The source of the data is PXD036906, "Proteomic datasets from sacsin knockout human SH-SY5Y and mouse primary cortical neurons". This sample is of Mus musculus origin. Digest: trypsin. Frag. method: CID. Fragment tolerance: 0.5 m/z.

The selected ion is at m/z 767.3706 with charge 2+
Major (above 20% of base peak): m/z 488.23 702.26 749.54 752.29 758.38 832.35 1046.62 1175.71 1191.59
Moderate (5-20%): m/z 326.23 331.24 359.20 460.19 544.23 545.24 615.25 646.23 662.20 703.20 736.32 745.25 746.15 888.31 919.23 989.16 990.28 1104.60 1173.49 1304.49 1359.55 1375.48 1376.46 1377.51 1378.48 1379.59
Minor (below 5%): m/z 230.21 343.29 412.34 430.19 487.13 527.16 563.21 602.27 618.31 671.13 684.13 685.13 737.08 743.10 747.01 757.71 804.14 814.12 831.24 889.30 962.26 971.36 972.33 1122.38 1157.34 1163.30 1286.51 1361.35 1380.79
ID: (tmt)-EEGTGESAGGSPAR
Estimated probability: 99%
Modified residues: a TMT 6/10/11-plex tag on the N-terminus
Elemental formula: C58[13C]4H101N18[15N]O26
Theoretical neutral mass: 1532.7270 Da
Error: -0.2 ppm
Bonds covered: 12 of 13
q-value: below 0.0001
Protein match: Syntaphilin (Snph, Q80U23)
Residues: 194-207
Organism: Mus musculus
Measured neutral mass: 1532.727 Da
Residues whose order the peaks leave open: P12-A13
Interpreted peaks:
331.24	a1
343.29	y3
359.20	b1
430.19	y4
460.19	a2
487.13	y5
488.23	b2
544.23	y6
545.24	b3
615.25	y7
618.31	a4
646.23	b4
702.26	y8
758.38	prec-H2O^2+
831.24	y9
832.35	b6
888.31	y10
889.30	y10 isotope
919.23	b7
971.36	y11-H2O
990.28	b8
1046.62	y12
1104.60	b10
1173.49	b11-H2O
1191.59	b11
1359.55	b13